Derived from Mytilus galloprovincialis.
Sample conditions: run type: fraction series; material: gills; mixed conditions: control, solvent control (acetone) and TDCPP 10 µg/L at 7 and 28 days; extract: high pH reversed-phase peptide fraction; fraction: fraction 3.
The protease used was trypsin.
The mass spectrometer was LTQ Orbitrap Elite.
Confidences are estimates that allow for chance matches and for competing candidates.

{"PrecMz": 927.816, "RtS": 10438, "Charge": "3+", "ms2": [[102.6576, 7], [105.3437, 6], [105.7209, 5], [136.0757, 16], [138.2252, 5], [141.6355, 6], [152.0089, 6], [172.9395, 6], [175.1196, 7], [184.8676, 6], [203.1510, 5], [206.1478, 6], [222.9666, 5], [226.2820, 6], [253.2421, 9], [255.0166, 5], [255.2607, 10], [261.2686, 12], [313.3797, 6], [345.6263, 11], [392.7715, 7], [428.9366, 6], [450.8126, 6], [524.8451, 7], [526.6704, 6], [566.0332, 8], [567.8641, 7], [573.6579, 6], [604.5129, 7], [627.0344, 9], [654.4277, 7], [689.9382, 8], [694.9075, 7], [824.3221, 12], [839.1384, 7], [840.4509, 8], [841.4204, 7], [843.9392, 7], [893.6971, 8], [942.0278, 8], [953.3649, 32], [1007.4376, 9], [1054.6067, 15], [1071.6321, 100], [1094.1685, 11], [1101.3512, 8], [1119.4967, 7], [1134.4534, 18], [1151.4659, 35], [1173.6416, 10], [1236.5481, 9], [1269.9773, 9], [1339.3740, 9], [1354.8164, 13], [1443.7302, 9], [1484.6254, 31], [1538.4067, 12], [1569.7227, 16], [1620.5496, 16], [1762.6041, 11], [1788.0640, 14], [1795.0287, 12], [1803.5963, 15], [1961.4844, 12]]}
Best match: (ac)-MYTRDDEPTIYGLIPEAEIK(tmt)R (probable)
PTMs: acetylation on the N-terminus and a TMT 6/10/11-plex tag on K20
Theoretical neutral mass: 2780.4258 Da
Bonds covered: 7 of 20
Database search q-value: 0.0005
From protein: Enkurin (Enkurin, N0E3X2)
Location: 1-21
Precursor neutral mass: 2780.426 Da
Residues the ladder does not order: M1-D6, P8-T9, I10-Y11, P15-K20
Identified fragments: immonium Y 136.08 | y1 175.12 | b6 824.32 | b7 953.36 | y7-NH3 1054.61 | y7 1071.63 | b9 1151.47 | y10 1354.82 | b12 1484.63